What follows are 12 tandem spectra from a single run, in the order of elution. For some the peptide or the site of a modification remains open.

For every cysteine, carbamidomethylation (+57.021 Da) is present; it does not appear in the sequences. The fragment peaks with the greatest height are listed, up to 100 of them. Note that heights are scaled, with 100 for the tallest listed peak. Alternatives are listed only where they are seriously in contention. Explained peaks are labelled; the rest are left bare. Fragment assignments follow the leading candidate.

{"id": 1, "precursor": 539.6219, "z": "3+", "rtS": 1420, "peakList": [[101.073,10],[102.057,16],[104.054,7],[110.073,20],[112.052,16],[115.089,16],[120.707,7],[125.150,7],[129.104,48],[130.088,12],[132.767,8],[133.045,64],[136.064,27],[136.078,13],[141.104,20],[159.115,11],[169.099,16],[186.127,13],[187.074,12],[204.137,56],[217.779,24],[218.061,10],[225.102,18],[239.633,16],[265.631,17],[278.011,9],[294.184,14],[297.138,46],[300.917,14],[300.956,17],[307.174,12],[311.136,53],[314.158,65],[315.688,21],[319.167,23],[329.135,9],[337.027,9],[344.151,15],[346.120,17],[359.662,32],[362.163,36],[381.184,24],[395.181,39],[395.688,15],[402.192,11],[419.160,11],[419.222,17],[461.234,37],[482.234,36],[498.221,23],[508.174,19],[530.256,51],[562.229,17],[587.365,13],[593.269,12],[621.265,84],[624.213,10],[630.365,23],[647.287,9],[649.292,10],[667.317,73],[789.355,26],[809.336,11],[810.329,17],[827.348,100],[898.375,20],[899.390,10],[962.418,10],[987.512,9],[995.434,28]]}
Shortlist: unidentified

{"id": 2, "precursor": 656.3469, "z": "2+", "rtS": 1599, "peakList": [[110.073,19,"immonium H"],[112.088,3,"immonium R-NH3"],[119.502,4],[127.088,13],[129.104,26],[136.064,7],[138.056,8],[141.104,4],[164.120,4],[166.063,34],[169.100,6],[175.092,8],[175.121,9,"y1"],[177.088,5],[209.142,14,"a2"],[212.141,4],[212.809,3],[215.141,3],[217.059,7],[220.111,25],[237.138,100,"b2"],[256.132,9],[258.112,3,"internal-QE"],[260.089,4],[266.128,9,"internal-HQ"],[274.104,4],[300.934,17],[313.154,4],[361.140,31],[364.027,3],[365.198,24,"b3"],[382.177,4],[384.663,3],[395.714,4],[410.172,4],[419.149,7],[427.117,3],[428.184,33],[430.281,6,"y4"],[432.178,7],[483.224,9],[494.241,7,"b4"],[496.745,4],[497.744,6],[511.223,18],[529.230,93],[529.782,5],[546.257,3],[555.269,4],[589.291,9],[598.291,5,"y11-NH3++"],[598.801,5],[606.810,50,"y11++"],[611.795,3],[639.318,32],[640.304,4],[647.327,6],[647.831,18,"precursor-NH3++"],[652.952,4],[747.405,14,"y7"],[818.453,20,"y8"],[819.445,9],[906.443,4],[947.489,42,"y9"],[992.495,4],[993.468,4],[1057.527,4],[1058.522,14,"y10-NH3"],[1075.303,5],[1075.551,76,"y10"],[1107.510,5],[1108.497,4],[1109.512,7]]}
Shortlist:
1. VHQEASTEALAR | 0.98

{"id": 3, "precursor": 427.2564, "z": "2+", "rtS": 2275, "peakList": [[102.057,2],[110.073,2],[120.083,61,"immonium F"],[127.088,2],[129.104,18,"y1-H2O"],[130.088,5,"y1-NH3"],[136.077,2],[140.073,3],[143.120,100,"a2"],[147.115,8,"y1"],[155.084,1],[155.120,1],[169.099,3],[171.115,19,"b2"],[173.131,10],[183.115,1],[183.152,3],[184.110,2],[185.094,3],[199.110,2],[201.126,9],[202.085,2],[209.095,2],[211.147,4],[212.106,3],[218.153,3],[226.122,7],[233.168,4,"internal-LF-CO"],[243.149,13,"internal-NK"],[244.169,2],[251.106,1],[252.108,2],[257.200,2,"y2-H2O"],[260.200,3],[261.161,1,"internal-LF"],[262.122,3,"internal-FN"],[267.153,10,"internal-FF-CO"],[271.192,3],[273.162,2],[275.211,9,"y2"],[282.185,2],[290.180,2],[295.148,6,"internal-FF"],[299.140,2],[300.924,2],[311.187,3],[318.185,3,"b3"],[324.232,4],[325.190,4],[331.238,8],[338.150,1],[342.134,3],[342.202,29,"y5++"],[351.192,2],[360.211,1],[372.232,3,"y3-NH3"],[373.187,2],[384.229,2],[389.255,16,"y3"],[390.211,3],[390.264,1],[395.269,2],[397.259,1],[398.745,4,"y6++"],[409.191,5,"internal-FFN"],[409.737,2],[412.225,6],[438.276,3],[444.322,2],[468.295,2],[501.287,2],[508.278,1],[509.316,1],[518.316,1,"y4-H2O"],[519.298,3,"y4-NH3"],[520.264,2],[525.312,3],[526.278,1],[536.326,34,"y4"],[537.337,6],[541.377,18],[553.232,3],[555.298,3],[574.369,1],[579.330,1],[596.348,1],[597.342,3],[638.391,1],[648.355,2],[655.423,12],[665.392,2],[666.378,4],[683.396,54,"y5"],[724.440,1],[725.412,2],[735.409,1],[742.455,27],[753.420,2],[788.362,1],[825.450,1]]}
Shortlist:
1. GLFFNKK | 0.95

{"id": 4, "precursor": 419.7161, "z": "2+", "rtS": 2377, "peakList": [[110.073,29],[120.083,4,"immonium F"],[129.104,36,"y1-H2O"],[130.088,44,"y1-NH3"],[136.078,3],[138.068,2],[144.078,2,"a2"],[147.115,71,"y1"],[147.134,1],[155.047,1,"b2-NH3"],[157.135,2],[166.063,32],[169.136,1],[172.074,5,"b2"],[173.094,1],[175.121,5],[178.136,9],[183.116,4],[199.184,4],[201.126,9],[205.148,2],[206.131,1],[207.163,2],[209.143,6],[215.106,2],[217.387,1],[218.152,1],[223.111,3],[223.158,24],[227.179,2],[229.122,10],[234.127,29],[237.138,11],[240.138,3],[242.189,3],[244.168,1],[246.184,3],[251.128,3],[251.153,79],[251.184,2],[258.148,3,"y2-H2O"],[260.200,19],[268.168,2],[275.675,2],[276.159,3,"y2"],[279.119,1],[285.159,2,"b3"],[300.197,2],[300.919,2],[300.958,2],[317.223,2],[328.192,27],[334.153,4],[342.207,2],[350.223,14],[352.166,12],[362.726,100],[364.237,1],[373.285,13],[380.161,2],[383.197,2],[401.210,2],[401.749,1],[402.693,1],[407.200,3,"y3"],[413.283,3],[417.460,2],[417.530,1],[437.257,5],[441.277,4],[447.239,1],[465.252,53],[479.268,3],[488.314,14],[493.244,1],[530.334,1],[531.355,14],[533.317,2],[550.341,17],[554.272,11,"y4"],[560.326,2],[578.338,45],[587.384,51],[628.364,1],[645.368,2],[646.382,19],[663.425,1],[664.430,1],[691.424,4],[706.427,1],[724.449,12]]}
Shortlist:
1. NGIFMEK | 0.55
Probable second peptide in the scan: LHVDIIK, 2+, precursor 419.27. Ions: b2 251.153, y2 260.200, b3 350.223, y3 373.285, b4 465.252, y4 488.314, b5 578.338, y5 587.384, b6 691.424, y6 724.449

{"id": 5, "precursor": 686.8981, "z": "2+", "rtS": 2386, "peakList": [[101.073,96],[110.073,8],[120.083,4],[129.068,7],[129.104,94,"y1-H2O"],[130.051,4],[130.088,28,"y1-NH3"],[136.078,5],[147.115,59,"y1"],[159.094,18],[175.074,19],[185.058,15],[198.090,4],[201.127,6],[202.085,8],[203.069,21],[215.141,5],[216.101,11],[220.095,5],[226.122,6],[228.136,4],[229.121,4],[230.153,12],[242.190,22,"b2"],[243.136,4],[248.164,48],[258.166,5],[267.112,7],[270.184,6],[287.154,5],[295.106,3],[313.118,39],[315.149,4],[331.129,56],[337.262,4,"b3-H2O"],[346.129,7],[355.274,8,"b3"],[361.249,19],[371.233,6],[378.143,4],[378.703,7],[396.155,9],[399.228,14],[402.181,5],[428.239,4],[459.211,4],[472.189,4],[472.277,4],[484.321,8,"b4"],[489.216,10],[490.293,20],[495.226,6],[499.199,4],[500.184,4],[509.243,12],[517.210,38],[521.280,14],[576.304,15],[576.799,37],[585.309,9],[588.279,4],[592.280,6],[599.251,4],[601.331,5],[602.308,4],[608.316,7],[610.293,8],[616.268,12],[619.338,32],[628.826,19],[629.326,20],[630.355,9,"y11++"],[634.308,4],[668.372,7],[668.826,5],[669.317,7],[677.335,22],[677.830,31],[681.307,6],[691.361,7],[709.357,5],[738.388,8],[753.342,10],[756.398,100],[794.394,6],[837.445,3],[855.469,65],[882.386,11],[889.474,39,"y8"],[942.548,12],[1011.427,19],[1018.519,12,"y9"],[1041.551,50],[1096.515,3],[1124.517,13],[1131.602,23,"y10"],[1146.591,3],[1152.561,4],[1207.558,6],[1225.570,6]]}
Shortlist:
1. LKLEPTSLTNEK | 0.85

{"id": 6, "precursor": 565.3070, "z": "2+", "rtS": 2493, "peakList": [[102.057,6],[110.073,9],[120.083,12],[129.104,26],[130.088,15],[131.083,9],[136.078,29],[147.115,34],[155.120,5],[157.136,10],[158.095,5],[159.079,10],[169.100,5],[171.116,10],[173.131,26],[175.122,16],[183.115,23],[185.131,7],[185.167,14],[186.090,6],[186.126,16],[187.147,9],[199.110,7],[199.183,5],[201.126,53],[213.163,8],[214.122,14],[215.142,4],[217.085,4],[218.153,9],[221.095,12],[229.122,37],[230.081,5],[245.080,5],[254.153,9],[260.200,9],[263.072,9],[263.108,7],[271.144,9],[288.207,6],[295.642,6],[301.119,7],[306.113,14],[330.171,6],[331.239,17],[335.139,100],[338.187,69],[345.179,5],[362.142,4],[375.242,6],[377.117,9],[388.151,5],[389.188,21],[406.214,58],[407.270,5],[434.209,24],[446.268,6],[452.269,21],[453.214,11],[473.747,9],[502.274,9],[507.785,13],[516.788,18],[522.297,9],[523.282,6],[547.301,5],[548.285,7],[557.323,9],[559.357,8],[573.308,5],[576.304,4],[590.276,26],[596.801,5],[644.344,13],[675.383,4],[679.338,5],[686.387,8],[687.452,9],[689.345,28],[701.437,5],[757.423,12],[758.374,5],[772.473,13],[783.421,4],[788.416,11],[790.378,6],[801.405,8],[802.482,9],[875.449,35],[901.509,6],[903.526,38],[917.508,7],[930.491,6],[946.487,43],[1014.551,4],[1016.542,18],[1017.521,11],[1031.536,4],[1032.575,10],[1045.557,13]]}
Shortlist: unassigned

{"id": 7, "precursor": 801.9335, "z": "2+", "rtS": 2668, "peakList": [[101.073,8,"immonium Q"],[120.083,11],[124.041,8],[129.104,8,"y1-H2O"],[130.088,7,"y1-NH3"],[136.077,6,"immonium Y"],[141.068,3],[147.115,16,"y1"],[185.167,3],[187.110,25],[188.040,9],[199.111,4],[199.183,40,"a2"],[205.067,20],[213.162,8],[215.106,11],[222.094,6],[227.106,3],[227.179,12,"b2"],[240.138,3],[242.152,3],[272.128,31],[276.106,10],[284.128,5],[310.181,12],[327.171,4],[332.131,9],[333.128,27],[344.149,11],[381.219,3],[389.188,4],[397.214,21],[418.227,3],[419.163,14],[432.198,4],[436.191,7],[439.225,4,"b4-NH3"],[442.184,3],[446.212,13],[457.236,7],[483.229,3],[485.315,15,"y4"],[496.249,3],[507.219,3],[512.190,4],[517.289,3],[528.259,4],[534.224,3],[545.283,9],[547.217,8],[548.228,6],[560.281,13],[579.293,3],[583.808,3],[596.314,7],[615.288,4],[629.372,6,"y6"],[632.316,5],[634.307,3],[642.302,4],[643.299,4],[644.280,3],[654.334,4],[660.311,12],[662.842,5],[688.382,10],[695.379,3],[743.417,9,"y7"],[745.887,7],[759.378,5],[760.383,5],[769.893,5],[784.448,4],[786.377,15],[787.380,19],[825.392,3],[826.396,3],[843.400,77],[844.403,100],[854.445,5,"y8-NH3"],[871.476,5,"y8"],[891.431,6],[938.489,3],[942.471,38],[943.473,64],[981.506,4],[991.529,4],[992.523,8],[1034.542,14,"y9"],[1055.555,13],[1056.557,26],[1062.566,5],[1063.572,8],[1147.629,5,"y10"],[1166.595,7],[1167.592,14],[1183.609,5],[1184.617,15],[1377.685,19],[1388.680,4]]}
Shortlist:
1. IINDIYQNGSPLQK | 0.90

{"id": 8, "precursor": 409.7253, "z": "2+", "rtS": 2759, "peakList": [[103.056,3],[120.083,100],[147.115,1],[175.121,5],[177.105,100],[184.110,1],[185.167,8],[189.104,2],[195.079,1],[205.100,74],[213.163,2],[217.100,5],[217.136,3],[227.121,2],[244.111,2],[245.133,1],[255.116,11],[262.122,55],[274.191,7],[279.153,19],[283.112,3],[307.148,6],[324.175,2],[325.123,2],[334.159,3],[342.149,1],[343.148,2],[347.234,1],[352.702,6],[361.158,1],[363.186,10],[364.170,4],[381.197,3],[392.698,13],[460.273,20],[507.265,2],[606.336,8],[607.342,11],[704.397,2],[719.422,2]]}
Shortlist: no peptide assigned

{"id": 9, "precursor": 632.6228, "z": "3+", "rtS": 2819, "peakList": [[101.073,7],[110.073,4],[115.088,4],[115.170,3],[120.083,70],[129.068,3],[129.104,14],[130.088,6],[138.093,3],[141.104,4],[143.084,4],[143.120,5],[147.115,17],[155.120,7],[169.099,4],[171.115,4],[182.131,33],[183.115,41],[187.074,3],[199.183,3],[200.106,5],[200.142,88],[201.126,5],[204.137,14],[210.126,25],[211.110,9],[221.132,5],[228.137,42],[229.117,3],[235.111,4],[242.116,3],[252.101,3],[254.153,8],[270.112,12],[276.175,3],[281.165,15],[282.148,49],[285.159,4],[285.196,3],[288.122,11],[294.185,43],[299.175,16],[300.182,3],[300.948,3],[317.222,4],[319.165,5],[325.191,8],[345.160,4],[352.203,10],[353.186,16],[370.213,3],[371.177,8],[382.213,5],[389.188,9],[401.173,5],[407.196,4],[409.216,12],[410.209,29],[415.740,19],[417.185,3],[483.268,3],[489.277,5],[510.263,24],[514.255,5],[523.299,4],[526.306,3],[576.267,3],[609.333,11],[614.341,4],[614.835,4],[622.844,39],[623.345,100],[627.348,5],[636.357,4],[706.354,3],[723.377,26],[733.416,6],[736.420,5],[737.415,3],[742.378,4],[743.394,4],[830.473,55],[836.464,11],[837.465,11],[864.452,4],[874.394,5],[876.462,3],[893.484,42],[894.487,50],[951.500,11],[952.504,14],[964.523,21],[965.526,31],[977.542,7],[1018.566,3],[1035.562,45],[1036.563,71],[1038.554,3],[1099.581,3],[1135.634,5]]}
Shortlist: unknown

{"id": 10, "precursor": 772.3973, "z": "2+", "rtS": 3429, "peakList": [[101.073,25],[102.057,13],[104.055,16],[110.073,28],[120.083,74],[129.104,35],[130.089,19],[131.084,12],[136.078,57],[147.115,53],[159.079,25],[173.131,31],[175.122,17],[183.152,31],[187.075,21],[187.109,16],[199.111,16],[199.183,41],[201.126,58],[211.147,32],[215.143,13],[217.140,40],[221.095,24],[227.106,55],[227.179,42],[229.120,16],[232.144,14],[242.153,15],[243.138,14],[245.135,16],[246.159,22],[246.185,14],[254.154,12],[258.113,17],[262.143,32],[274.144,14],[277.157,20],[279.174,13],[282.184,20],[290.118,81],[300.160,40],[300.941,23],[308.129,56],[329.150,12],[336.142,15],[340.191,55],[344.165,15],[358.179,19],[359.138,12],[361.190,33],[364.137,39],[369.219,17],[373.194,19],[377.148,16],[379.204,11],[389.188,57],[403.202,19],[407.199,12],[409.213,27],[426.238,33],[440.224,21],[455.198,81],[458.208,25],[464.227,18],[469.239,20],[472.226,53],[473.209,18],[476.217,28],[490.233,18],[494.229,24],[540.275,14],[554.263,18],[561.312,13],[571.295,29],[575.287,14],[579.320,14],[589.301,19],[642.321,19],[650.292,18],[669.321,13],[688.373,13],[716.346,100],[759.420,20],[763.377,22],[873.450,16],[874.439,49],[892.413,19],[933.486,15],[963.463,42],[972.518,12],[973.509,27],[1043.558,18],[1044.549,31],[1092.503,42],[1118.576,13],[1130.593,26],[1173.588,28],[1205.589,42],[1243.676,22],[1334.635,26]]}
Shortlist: unassigned

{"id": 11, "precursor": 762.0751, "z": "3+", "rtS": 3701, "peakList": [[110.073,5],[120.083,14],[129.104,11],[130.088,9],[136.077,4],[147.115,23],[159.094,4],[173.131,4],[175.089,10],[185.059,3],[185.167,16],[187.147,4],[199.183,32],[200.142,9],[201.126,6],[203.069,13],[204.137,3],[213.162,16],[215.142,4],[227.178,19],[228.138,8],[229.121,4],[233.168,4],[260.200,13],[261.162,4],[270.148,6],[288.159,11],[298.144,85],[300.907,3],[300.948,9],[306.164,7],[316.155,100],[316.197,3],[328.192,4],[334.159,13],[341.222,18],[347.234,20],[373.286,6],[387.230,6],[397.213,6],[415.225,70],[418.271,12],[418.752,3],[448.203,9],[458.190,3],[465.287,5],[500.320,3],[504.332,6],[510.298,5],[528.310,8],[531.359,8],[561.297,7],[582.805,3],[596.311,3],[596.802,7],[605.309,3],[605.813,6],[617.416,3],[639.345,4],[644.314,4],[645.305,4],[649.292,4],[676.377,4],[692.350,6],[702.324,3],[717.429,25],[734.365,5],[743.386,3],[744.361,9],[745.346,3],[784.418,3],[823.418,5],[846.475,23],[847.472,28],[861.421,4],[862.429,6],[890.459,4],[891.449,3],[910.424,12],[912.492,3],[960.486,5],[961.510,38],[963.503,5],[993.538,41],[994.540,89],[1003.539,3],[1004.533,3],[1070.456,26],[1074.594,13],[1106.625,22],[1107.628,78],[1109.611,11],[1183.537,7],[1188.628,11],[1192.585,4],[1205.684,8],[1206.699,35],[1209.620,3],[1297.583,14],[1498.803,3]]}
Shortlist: unknown

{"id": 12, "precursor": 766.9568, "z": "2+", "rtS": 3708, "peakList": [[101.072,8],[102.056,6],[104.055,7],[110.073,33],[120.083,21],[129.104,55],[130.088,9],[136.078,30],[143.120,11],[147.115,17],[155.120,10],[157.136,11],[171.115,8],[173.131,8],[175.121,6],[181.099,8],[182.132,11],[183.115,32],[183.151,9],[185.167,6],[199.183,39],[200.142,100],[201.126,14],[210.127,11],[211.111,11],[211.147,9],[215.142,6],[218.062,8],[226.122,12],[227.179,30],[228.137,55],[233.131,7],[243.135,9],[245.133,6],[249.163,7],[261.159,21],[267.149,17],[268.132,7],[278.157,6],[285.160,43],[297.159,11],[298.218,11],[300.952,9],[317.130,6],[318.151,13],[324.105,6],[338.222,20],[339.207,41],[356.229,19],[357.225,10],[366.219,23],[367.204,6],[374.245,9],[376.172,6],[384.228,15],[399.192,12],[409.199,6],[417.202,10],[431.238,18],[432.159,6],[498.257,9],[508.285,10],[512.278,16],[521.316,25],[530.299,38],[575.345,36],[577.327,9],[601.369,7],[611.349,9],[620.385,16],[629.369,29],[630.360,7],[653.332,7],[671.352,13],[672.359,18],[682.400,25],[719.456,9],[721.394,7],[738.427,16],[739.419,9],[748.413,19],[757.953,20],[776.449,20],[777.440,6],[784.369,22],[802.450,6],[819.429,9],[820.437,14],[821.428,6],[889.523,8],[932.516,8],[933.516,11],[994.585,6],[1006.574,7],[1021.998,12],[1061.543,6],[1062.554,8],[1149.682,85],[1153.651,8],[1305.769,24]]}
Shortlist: unidentified

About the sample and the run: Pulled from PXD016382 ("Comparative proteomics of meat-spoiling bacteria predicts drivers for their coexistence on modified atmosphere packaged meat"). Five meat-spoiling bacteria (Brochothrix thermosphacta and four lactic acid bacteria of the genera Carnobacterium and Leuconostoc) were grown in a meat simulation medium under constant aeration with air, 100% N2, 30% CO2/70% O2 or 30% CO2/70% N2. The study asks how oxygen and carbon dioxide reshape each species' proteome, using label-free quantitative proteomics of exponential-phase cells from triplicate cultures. Sample details: material: bacterial cells; medium: meat simulation medium; time: exponential growth phase. For digestion, trypsin was used. Mass spectrometer: Q Exactive HF-X. Fragmentation method: HCD.